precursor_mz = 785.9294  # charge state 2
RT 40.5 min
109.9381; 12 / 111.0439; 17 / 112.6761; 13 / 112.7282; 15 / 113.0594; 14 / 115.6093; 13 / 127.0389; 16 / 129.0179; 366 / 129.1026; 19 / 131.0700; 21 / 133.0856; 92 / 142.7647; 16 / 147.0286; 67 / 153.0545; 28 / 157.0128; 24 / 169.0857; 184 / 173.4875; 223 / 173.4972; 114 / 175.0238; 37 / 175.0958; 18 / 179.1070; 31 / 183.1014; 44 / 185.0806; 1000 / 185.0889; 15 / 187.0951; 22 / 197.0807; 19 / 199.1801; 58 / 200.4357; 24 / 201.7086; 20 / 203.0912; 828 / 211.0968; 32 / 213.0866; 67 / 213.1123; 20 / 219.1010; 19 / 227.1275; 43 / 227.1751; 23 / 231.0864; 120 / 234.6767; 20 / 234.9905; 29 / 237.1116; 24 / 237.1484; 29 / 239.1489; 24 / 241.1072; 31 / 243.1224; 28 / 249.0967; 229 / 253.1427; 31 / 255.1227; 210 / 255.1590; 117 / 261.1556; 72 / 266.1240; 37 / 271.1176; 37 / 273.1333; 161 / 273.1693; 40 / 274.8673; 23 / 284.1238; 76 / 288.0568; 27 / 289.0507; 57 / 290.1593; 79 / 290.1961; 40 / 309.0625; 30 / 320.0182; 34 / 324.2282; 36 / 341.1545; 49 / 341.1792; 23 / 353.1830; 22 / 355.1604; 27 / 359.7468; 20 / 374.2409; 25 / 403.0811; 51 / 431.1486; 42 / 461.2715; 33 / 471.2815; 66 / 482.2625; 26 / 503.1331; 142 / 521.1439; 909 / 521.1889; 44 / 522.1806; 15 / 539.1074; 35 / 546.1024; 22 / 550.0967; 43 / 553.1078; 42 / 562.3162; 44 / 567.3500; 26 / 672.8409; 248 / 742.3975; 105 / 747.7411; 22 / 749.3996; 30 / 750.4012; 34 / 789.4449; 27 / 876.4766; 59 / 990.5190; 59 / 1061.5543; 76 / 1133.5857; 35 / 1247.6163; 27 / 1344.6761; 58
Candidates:
#1 LLPDAANSNITSIGGK | 0.90
Theoretical neutral mass: 1569.8362 Da
Bond coverage: 10 of 15
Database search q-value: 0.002
Explained peaks: 129.1026 -> y1-H2O; 199.1801 -> a2; 227.1751 -> b2; 261.1556 -> y3; 324.2282 -> b3; 374.2409 -> y4; 461.2715 -> y5; 562.3162 -> y6; 672.8409 -> y14²⁺; 789.4449 -> y8; 876.4766 -> y9; 990.5190 -> y10; 1061.5543 -> y11; 1247.6163 -> y13; 1344.6761 -> y14

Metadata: Peptides were produced with trypsin as the protease. Instrument: Orbitrap Fusion; fragmentation: HCD.